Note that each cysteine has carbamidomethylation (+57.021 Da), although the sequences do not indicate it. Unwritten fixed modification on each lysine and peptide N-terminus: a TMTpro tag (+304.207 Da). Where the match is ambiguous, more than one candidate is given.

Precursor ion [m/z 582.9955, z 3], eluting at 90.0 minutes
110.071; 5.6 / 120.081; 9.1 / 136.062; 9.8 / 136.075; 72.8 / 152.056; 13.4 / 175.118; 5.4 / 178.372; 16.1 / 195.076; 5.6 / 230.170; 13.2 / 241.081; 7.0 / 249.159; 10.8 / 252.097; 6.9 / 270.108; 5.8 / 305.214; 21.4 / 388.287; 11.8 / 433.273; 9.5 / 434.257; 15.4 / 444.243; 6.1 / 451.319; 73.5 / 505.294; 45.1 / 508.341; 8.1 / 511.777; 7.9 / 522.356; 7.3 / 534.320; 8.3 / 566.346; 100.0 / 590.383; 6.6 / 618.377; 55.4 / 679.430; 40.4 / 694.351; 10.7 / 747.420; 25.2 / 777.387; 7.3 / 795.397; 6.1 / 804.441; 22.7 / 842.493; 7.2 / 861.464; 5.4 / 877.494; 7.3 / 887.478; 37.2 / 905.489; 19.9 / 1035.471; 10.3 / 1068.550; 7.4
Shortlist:
- EAIEGTYIDK | near certain, 99%
Molecular formula: C66[13C]14H129N13[15N]4O25; Calculated monoisotopic mass: 1745.9697 Da; Precursor error: -2.9 ppm; Share of listed intensity explained: 73%; Bond coverage: 9 of 9; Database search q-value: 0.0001; Residues the ladder does not order: none
Fragment annotation: 566.346 -> y2+ | 451.319 -> y1+ | 136.075 -> Imm-Y | 618.377 -> b3+ | 505.294 -> b2+ | 679.430 -> y3+ | 887.478 -> b6-H2O+ | 747.420 -> b4+ | 804.441 -> b5+ | 305.214 -> intact tag | 905.489 -> b6+ | 434.257 -> b1+ | 1068.550 -> b7+ | 877.494 -> a6+ | 842.493 -> y4+ | 590.383 -> a3+

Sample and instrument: Organism of origin: Mus musculus. The sample: material: pancreas tissue; extract: phosphopeptide enrichment (Fe-NTA). Proteolysis was carried out with trypsin. Instrument: Orbitrap Fusion Lumos (fragmentation by HCD).